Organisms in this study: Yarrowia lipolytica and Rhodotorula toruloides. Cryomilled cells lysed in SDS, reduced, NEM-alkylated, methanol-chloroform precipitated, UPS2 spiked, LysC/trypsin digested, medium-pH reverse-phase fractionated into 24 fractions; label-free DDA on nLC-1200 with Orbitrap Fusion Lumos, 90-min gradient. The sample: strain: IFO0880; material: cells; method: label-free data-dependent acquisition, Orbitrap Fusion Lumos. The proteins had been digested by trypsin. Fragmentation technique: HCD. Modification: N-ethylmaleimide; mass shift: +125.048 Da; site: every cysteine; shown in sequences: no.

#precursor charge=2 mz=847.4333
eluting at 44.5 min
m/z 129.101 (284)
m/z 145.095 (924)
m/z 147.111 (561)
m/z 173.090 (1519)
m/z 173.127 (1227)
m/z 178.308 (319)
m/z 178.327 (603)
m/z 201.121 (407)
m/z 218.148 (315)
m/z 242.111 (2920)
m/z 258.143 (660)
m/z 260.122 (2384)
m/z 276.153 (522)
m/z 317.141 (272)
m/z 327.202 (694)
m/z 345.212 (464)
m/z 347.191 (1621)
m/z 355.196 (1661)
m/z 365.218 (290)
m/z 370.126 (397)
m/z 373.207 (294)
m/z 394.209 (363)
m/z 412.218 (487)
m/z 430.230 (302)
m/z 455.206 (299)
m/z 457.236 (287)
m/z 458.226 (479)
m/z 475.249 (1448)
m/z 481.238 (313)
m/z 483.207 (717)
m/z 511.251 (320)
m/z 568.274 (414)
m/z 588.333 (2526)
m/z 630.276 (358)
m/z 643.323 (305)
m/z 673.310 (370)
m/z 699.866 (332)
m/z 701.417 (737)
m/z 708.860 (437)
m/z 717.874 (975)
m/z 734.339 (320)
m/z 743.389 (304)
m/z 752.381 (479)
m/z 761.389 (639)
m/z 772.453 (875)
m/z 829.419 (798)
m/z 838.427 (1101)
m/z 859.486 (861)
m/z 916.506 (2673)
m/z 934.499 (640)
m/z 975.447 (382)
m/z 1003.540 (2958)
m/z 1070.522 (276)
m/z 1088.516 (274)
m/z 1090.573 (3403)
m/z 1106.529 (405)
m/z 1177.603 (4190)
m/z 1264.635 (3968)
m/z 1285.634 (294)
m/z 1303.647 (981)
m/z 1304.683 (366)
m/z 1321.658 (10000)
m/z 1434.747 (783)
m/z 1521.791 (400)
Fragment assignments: 147.11 -> y1; 276.15 -> y2; 347.19 -> y3; 475.25 -> y4; 588.33 -> y5; 701.42 -> y6; 772.45 -> y7; 859.49 -> y8; 916.51 -> y9; 1003.54 -> y10; 1090.57 -> y11; 1177.60 -> y12; 1264.64 -> y13; 1321.66 -> y14; 1434.75 -> y15; 717.87 -> y15^2+; 761.39 -> y16^2+; 173.09 -> b2; 260.12 -> b3; 373.21 -> b4; 430.23 -> b5; 1106.53 -> b13; 129.10 -> y1-18; 258.14 -> y2-18; 457.24 -> y4-18; 458.23 -> y4-17; 1303.65 -> y14-18; 752.38 -> y16-18^2+; 242.11 -> b3-18; 355.20 -> b4-18; 412.22 -> b5-18; 673.31 -> b8-18; 1088.52 -> b13-18; 145.10 -> a2; 345.21 -> a4; 838.43 -> precursor-18^2+; 173.13 -> int(SI-28); 201.12 -> int(SI)
Proposed peptides:
* TASIGSSSSGSAILQAEK | 0.99
Modified residues: none
Calculated monoisotopic mass: 1692.8530 Da
Cleavages seen: 16 of 17
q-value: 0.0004
Neutral mass: 1692.852 Da